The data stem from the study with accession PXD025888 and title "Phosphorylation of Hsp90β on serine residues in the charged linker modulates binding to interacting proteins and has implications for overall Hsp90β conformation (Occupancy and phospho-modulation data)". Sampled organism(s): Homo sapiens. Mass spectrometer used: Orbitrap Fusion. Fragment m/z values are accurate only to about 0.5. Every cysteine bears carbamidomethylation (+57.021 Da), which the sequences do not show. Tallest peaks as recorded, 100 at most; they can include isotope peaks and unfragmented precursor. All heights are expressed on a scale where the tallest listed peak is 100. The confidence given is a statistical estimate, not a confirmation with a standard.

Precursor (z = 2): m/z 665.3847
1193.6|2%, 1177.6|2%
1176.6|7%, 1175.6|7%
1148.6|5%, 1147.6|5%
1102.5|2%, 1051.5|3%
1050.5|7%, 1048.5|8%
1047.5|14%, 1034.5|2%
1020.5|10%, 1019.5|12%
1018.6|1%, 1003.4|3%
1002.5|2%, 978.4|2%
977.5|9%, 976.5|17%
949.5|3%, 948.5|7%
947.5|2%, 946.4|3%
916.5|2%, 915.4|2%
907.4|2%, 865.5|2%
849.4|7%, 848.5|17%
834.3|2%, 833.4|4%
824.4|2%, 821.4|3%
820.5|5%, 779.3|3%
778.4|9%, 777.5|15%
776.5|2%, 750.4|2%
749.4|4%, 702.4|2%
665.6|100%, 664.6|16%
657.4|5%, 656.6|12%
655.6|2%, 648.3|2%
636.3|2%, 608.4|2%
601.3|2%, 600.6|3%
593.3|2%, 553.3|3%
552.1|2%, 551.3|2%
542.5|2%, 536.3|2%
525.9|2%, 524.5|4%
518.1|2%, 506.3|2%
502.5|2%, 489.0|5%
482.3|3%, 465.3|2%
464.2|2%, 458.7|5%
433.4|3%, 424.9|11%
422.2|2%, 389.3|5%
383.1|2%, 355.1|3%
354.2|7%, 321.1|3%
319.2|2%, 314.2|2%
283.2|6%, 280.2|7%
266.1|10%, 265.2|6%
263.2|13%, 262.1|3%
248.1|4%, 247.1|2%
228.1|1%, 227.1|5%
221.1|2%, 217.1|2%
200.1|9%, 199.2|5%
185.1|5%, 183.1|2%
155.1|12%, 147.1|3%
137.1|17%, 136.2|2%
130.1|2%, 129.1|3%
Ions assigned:
* 155.1 = y1+
* 283.2 = y2+
* 354.2 = y3+
* 482.3 = y4+
* 553.3 = y5+
* 824.4 = y8+
* 1050.5 = y10+
* 525.9 = y10++
* 280.2 = b2+
* 506.3 = b4+
* 593.3 = b5+
* 777.5 = b7+
* 848.5 = b8+
* 424.9 = b8++
* 976.5 = b9+
* 1047.5 = b10+
* 1175.6 = b11+
* 137.1 = y1-H2O+
* 265.2 = y2-H2O+
* 464.2 = y4-H2O+
* 536.3 = y5-NH3+
* 262.1 = b2-H2O+
* 263.2 = b2-NH3+
* 820.5 = a8+
* 656.6 = parent-H2O++
* 778.4 = b7+ 13C
* 849.4 = b8+ 13C
* 977.5 = b9+ 13C
* 1048.5 = b10+ 13C
* 1051.5 = y10+ 13C
Proposed peptides:
1. LR(+10.01)PESALAQAQK(+8.01) (0.99)
Modifications: a heavy SILAC label on R2 and a heavy SILAC label on K12
Elemental formula: C44[13C]12H98N12[15N]6O18
Theoretical neutral mass: 1328.7531 Da
Error: +1.3 ppm
Intensity explained: 41%
Bonds covered: 8 of 11
Organism: Homo sapiens
Precursor neutral mass: 1328.755 Da
Residues whose order the peaks leave open: L1-R2, P3-E4, A6-L7